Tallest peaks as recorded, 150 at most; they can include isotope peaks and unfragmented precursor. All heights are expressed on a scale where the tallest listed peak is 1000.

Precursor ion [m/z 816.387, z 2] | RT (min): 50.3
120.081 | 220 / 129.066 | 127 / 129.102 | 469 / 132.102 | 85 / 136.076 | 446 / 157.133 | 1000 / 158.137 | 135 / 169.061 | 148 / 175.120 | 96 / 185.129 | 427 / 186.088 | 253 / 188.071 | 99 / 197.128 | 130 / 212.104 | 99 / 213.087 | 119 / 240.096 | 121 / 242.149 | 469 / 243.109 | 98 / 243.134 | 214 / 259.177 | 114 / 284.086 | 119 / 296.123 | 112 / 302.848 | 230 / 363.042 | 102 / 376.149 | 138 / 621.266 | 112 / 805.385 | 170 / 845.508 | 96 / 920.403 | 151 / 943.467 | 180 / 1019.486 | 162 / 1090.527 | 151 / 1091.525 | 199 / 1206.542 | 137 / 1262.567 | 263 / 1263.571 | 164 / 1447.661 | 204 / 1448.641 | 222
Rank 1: AIGQGDAVDREMEQL (confidence 0.99)
Mods: none; Calculated mass: 1630.7621 Da; Bonds covered: 8 of 14; Observed mass: 1630.759 Da; Specificity: one end was not made by the enzyme
Peak labels: y(1) = 132.102, a(2) = 157.133, a(2) iso1 = 158.137, b(2) = 185.129, int GQ = 186.088, b(3) = 242.149, int GQG = 243.109, y(2)-NH3 = 243.134, y(6) = 805.385, y(7) = 920.403, y(8) = 1019.486, y(9) = 1090.527, y(9) iso1 = 1091.525, y(11) = 1262.567, y(11) iso1 = 1263.571, y(13) = 1447.661

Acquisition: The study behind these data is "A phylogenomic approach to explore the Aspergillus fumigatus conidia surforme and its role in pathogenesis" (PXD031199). Conditions of this sample: material: conidial surface peptides (trypsin shaving); medium: potato dextrose agar. Proteolysis was carried out with trypsin. What were the spectra measured on? Q Exactive HF.